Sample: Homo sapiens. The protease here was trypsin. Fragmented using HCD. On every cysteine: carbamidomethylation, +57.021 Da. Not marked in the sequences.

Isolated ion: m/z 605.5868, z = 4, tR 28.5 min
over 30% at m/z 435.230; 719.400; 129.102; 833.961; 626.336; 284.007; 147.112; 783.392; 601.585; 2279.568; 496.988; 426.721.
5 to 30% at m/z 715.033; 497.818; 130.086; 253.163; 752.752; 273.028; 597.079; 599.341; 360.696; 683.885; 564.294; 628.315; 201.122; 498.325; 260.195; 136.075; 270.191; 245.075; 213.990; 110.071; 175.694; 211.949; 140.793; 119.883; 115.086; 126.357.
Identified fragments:
- y1+ +K, 147.112
- y2+ +L, 260.195
- y8++, 497.818
- y11++ +NEE, 683.885
- y12++ +A, 719.400
- b2+ +LR, 270.191
- b5+ +QNN, 626.336
- b7++ +KD, 435.230
- b14+++, 564.294
- y1-H2O+, 129.102
- y1-NH3+, 130.086
- b2-NH3+, 253.163
- b7-NH3++, 426.721
- H immonium, 110.071
Sequence: LRQNNKDIANEEHKKIEVLK [90%]
Modifications: none; Monoisotopic mass: 2418.3343 Da; Share of listed intensity explained: 51%; Bond coverage: 9 of 19; Source protein: Testis-expressed protein 9 (TEX9, Q8N6V9); Organism: Homo sapiens; Measured neutral mass: 2418.318 Da